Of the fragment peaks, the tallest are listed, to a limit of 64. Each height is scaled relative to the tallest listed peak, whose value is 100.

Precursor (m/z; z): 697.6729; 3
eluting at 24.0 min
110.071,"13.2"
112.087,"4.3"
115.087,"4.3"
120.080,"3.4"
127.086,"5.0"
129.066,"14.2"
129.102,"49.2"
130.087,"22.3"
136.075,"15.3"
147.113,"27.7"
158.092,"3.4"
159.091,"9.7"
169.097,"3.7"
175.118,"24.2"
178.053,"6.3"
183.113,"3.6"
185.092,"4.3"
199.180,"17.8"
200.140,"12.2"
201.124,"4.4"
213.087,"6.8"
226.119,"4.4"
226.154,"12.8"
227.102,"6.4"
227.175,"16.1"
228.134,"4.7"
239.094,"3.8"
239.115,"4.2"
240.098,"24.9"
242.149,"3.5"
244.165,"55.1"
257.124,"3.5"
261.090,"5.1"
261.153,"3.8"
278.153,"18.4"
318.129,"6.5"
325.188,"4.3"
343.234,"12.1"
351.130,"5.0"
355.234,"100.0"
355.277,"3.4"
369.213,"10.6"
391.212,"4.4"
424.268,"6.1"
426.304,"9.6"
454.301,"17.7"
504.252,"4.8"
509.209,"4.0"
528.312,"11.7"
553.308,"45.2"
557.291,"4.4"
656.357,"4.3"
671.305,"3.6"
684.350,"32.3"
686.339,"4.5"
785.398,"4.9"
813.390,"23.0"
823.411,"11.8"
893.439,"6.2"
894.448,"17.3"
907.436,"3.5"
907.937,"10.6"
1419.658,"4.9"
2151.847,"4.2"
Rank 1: (cam)-RPLEMEQQQAYRPEMK, probability 0.75
Observed mass: 2089.997 Da
Annotation:
112.087 → imm R-NH3
129.102 → y1-H2O
130.087 → y1-NH3
136.075 → imm Y
147.113 → y1
278.153 → y2
391.212 → AYR internal
424.268 → b3
504.252 → y4
553.308 → b4
656.357 → a5
684.350 → b5
785.398 → a6
813.390 → b6
823.411 → y6
894.448 → y7
907.436 → b14^2

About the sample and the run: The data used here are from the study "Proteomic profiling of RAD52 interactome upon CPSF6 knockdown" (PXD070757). The sample is from Homo sapiens. The sample: strain: HEK293T; material: cells; treatment: RAD52-FLAG bait; extract: anti-FLAG immunoprecipitation. Proteins were subjected to digestion with trypsin. The peptide ions were fragmented by HCD; the mass spectrometer was Q Exactive.